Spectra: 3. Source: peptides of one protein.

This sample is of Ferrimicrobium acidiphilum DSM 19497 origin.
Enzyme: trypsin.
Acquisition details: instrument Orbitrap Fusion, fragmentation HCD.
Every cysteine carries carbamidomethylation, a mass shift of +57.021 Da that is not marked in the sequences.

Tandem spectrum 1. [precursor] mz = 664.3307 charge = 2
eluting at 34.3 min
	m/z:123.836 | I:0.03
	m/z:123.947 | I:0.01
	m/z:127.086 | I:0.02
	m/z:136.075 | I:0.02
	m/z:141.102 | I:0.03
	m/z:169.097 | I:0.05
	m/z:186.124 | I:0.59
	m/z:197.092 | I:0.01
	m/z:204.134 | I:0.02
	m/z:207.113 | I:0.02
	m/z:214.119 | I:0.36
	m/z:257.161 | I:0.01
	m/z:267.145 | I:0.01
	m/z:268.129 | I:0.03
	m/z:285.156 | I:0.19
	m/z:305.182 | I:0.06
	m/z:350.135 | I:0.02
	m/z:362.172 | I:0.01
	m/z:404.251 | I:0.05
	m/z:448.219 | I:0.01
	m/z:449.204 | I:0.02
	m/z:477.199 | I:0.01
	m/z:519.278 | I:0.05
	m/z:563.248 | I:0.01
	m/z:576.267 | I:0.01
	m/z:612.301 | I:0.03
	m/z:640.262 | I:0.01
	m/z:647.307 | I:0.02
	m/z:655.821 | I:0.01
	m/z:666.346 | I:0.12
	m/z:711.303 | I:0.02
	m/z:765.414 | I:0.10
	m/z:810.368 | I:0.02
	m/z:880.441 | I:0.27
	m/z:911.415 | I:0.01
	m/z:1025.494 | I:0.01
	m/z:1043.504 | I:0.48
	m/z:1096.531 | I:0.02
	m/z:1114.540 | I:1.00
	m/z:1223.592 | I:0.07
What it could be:
- NVAYDVFDVTGK	almost certain, 99%
Fragment annotation:
136.08 immonium Y
186.12 a2
197.09 b2-17
204.13 y2
214.12 b2
257.16 a3
267.15 b3-18
268.13 b3-17
285.16 b3
305.18 y3
350.14 int. AYD
362.17 int. DVF
404.25 y4
448.22 b4
449.20 int. VAYD
477.20 int. DVFD
519.28 y5
563.25 b5
655.82 parent-17^2+
666.35 y6
765.41 y7
880.44 y8
1025.49 y9-18
1043.50 y9
1096.53 y10-18
1114.54 y10

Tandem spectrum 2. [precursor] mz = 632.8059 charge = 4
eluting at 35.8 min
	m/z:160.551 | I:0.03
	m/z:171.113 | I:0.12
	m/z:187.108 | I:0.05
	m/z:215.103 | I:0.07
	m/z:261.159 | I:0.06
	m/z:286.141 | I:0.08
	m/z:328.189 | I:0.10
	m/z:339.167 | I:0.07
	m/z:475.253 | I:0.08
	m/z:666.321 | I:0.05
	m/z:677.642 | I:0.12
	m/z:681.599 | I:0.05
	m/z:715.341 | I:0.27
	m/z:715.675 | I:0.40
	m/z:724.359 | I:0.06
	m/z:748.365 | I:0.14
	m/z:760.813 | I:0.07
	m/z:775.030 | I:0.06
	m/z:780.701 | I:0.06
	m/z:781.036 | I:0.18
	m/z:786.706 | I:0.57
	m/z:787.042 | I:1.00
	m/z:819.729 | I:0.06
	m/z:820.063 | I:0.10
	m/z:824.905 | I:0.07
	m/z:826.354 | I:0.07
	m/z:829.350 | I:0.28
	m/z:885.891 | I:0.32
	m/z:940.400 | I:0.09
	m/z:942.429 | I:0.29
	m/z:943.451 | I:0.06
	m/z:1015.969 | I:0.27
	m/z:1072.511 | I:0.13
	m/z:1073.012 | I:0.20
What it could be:
- AVDVLFILHADHEQNCSTTAMR	almost certain, 99%
Fragment annotation:
171.11 b2
187.11 int. VD-28
215.10 int. VD
261.16 int. LF
286.14 b3
328.19 int. DVL
475.25 int. DVLF
666.32 y6
677.64 y17^3+
715.34 y18^3+
715.68 y18^3+ 13C
748.37 y19^3+
760.81 y13^2+
786.71 y20^3+
787.04 y20^3+ 13C
819.73 y21^3+
820.06 y21^3+ 13C
826.35 y7
829.35 y14^2+
885.89 y15^2+
940.40 y8
942.43 y16^2+
1015.97 y17^2+
1072.51 y18^2+
1073.01 y18^2+ 13C

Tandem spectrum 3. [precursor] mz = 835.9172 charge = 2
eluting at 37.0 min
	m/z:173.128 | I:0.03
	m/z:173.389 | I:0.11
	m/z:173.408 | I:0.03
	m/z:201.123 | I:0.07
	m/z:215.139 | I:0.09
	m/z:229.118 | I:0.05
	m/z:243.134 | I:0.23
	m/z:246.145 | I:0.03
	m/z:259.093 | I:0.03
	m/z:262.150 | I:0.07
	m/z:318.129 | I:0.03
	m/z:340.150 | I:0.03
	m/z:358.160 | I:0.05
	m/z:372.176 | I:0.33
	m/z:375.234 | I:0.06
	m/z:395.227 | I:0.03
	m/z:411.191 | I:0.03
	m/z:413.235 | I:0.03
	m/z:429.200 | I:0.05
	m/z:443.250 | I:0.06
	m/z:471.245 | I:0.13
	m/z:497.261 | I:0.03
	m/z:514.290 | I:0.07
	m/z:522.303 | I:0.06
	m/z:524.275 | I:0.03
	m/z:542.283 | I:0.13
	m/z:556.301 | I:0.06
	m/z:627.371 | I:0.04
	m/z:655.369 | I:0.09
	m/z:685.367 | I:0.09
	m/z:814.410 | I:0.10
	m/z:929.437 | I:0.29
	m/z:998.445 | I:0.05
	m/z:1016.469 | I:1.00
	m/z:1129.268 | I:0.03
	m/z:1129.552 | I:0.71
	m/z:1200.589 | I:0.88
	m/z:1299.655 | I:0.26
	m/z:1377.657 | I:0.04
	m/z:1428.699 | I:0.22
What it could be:
- LEEVALSDEYFISR	almost certain, 99%
Fragment annotation:
173.13 int. LS-28
201.12 int. LS
215.14 a2
229.12 int. EV
243.13 b2
259.09 int. EE
262.15 y2
340.15 int. EEV-18
358.16 int. EEV
372.18 b3
375.23 y3
429.20 int. EEVA
443.25 a4
471.25 b4
514.29 a5
522.30 y4
524.28 b5-18
542.28 b5
627.37 a6
655.37 b6
685.37 y5
814.41 y6
929.44 y7
1016.47 y8
1129.55 y9
1200.59 y10
1299.66 y11
1428.70 y12

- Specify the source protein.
  Citrate synthase (aarA, A0A0D8FWD8).

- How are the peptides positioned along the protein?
  AVDVLFILHADHEQNCSTTAMR (217-238), NVAYDVFDVTGK (317-328), LEEVALSDEYFISR (338-351).

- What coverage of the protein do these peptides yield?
  covered=48; length=422 residues; coverage=11%